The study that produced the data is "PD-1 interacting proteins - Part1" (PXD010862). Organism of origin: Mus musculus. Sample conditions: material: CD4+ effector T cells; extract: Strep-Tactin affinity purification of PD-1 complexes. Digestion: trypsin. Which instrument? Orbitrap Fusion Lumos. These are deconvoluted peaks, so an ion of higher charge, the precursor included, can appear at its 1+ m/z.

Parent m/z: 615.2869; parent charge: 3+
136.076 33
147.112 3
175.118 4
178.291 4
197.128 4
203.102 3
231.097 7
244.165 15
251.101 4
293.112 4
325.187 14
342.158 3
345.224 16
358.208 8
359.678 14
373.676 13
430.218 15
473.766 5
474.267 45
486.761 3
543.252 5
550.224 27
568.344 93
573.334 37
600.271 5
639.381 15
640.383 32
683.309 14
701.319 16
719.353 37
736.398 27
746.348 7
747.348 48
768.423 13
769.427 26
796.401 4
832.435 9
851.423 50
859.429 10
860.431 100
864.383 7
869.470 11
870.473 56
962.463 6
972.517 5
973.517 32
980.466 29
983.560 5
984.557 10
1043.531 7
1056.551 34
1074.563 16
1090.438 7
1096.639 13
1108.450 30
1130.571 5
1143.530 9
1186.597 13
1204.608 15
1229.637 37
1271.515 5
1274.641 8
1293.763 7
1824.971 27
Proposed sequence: (+57.02)-NKDQGTYEDYVEGLR
Conf.: unlikely
Not ruled out: NK(+57.02)DQGTYEDYVEGLR (unlikely); NKD(+57.02)QGTYEDYVEGLR (unlikely)
Too few site-determining ions to place the modification firmly.
Assigned peaks for the leading candidate: {"imm(Y)": 136.076, "y1": 175.118, "b6-H2O^2": 342.158, "y3": 345.224, "y4": 474.267, "b4": 543.252, "y5": 573.334, "b5": 600.271, "b6-H2O": 683.309, "b6": 701.319, "y6": 736.398, "y7": 851.423, "b7": 864.383, "y8-H2O": 962.463, "y8": 980.466, "b9-H2O": 1090.438, "b9": 1108.450, "y9": 1143.530, "b10": 1271.515}